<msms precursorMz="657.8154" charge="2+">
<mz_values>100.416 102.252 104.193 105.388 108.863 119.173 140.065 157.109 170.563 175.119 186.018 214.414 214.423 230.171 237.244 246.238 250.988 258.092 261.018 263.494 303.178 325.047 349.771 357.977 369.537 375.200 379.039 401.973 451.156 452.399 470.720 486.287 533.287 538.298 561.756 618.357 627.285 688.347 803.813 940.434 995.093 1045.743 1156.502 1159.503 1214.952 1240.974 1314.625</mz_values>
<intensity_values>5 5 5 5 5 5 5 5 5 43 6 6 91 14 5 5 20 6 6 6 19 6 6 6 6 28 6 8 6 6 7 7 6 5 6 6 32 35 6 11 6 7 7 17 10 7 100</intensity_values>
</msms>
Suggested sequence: (tmt)-QQSDHDAER
Confidence in the match: highly likely
Competing matches: none
Chemical formula: C49[13C]4H84N17[15N]O21; Error: -0.0 ppm; Backbone bonds with an ion: 4 of 8; Neutral mass: 1313.616 Da
Fragment matches: prec 1314.625, y1 175.119, b4 688.347, y5 627.285, y3 375.200, whole tag 230.171, b6 940.434, b2 486.287, b6(2+) 470.720, b8-H2O(2+) 561.756, y1-H2O 157.109

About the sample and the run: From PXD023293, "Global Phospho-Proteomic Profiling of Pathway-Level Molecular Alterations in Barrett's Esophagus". Species sampled: Homo sapiens. Enzymatic digestion was performed using trypsin. The mass spectrometer used for acquisition was Q Exactive HF-X. Note that fragments of known charge are reported as if singly charged.